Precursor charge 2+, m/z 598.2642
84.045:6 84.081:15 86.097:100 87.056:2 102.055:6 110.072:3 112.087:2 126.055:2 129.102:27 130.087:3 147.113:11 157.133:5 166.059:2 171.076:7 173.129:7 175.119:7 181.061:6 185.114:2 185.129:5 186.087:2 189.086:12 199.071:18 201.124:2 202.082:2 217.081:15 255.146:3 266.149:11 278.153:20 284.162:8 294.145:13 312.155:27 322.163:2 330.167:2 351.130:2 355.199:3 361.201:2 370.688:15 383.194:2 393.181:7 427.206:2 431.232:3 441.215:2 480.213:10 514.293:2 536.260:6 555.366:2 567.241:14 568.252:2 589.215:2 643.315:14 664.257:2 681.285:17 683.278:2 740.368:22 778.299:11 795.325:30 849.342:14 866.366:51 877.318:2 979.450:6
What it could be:
  ESIANNSSDMK [0.99]
Modified residues: none | Molecular formula: C46H78N14O21S | Theoretical neutral mass: 1194.5187 Da | Bonds covered: 9 of 10 | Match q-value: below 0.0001 | Protein: Amidophosphoribosyltransferase (ADE4, P04046) | Location: 487-497 | Measured neutral mass: 1194.514 Da
Peak annotations: immonium E-18 = 84.045, immonium K-17 = 84.081, immonium L/I = 86.097, immonium N = 87.056, a1 = 102.055, y1-18 = 129.102, y1-17 = 130.087, y1 = 147.113, internal IA-28 = 157.133, internal SI-28 = 173.129, internal IA = 185.129, internal AN = 186.087, a2 = 189.086, b2-18 = 199.071, internal SI = 201.124, internal NS = 202.082, b2 = 217.081, y2 = 278.153, b3-18 = 312.155, b3 = 330.167, b4-18 = 383.194, y3 = 393.181, y4 = 480.213, y5 = 567.241, y6-17 = 664.257, y6 = 681.285, y7-17 = 778.299, y7 = 795.325, y8-17 = 849.342, y8 = 866.366, y9 = 979.450

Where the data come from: The specimen is from Saccharomyces cerevisiae. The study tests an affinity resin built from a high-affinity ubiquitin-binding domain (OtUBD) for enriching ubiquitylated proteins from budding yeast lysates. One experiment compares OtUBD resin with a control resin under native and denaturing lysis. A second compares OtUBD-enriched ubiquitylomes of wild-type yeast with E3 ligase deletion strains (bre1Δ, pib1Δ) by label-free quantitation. Conditions of this sample: material: whole cell lysate, affinity pulldown eluate; medium: YPD; time: mid-exponential phase. Proteins were cut into peptides with trypsin. For these measurements the instrument was Q Exactive.